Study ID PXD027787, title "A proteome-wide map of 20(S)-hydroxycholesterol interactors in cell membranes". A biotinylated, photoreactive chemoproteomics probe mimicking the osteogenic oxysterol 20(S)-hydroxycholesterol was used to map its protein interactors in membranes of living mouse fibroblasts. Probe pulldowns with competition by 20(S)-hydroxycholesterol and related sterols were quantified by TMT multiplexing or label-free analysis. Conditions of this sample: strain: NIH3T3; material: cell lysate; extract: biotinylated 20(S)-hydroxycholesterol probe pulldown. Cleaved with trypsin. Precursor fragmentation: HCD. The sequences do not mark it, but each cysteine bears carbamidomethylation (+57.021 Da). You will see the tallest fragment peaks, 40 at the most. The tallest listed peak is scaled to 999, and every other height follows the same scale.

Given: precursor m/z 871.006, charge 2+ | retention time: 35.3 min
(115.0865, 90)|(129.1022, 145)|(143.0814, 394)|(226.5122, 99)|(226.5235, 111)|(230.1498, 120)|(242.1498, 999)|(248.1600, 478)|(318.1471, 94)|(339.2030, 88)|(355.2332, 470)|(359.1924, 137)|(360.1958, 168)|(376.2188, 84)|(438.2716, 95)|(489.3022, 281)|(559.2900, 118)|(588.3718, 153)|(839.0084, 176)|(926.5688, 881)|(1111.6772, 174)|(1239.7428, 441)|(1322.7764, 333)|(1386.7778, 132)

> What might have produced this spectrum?
#1 [Carbamyl]-VVIM[Oxidation]GAGKPAAVVLQTK (prob. 0.90)

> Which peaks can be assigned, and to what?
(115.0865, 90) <a1>|(129.1022, 145) <y1-H2O>|(143.0814, 394) <b1>|(226.5122, 99) <?>|(226.5235, 111) <?>|(230.1498, 120) <y2-H2O>|(242.1498, 999) <b2>|(248.1600, 478) <y2>|(318.1471, 94) <internal-IM[Oxidation]G>|(339.2030, 88) <internal-PAAV>|(355.2332, 470) <b3>|(359.1924, 137) <y3-NH3>|(360.1958, 168) <internal-VIM[Oxidation]>|(376.2188, 84) <y3>|(438.2716, 95) <b4-CH4SO>|(489.3022, 281) <y4>|(559.2900, 118) <b5>|(588.3718, 153) <y5>|(839.0084, 176) <p-CH4SO(2+)>|(926.5688, 881) <y9>|(1111.6772, 174) <y11>|(1239.7428, 441) <y13>|(1322.7764, 333) <y14-CH4SO>|(1386.7778, 132) <y14>